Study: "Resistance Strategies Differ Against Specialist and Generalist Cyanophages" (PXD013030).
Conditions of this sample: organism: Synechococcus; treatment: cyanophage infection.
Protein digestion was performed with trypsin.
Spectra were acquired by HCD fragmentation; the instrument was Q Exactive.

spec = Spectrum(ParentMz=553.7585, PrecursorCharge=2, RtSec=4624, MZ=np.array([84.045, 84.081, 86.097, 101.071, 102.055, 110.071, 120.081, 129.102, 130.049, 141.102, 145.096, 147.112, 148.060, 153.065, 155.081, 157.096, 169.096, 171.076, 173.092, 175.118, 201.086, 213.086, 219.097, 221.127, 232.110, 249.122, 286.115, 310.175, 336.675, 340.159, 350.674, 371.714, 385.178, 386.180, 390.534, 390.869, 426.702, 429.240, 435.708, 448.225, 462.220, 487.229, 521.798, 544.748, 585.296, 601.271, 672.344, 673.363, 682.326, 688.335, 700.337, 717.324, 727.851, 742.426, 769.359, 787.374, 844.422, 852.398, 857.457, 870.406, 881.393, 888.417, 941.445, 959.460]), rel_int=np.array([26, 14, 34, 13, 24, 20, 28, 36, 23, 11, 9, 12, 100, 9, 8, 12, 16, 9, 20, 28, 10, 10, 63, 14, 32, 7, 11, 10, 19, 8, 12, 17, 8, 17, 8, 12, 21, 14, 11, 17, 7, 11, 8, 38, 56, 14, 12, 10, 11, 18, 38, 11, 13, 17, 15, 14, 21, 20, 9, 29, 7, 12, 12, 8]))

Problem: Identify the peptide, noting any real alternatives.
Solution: TFHTGGVSTAE (secure)

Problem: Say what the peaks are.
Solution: 148.06 -> y1 +E, 219.10 -> y2 +A, 249.12 -> b2 +TF, 386.18 -> b3 +H, 487.23 -> b4 +T, 601.27 -> b6 +GG, 700.34 -> b7 +V, 350.67 -> b7(2+), 787.37 -> b8 +S, 888.42 -> b9 +T, 959.46 -> b10 +A, 130.05 -> y1-18, 201.09 -> y2-18, 682.33 -> b7-18, 769.36 -> b8-18, 870.41 -> b9-18, 435.71 -> b9-18(2+), 941.45 -> b10-18, 221.13 -> a2, 672.34 -> a7, 544.75 -> precursor-18(2+), 129.10 -> int(GV-28), 145.10 -> int(TA-28), 155.08 -> int(TA-18), 157.10 -> int(GV), 173.09 -> int(TA), 84.05 -> immonium E-18, 102.06 -> immonium E, 110.07 -> immonium H, 120.08 -> immonium F

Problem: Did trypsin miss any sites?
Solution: No.

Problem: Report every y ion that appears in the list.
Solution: y1 and y2.